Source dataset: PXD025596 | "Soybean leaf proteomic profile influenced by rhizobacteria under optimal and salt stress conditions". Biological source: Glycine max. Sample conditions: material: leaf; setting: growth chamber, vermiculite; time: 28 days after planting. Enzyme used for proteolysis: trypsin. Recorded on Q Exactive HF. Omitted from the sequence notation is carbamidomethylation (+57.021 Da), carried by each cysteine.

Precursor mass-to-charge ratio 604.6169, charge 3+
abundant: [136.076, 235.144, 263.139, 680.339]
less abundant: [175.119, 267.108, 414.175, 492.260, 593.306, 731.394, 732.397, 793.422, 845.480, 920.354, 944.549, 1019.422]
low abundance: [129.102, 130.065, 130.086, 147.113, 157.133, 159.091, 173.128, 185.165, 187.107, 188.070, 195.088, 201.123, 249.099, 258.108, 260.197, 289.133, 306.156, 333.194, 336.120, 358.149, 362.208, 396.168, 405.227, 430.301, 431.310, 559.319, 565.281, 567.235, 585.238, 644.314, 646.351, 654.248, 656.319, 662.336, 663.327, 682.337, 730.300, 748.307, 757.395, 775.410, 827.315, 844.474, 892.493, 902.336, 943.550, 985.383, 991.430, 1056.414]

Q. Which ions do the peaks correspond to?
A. y1 at 175.119; y2 at 306.156; y3 at 405.227; y4 at 492.260; y5 at 593.306; y6 at 680.339; y7 at 793.422; y8 at 892.493; b2 at 267.108; b3 at 414.175; b5 at 585.238; b6 at 748.307; b8 at 920.354; b9 at 1019.422; y2-NH3 at 289.133; y6-H2O at 662.336; y7-H2O at 775.410; b2-H2O at 249.099; b3-H2O at 396.168; b5-H2O at 567.235; b6-H2O at 730.300; b8-H2O at 902.336; a9 at 991.430; int. LS-CO at 173.128; int. SV at 187.107; int. LS at 201.123; int. YGD at 336.120; immonium Y at 136.076

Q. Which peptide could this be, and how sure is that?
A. {"EHFGNYGDVLSTSVMR": "99%"}
Another precursor seems to contribute: VYVIGEDGILK (2+, m/z 603.34): y1 at 147.113; y2 at 260.197; b2 at 263.139; b3 at 362.208; y4 at 430.301; y7 at 731.394; y8 at 844.474; y9 at 943.550